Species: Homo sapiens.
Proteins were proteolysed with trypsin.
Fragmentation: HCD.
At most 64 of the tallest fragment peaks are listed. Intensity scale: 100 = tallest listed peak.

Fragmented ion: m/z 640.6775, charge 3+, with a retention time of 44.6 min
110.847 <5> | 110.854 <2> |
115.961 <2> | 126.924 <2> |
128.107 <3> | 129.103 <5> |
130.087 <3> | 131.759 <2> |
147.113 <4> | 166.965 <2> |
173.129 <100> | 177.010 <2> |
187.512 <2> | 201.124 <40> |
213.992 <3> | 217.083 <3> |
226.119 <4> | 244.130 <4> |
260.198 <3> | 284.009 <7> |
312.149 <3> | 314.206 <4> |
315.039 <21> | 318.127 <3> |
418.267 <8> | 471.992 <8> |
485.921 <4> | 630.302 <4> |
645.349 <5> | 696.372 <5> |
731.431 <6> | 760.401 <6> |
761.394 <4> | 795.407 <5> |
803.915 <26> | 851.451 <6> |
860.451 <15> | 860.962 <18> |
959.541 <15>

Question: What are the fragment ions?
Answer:
147.113,y1
260.198,y2
418.267,y4
731.431,y7
959.541,y9
645.349,y12²⁺
760.401,y14²⁺
803.915,y15²⁺
860.451,y16²⁺
201.124,b2
314.206,b3
129.103,y1-H2O
130.087,y1-NH3
795.407,y15-NH3²⁺
851.451,y16-H2O²⁺
173.129,a2
217.083,int SE
244.130,int N(deam)K
318.127,int SET

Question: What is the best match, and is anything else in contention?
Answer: {"SIISETSN(deam)KIDAEIASLK": "99%"}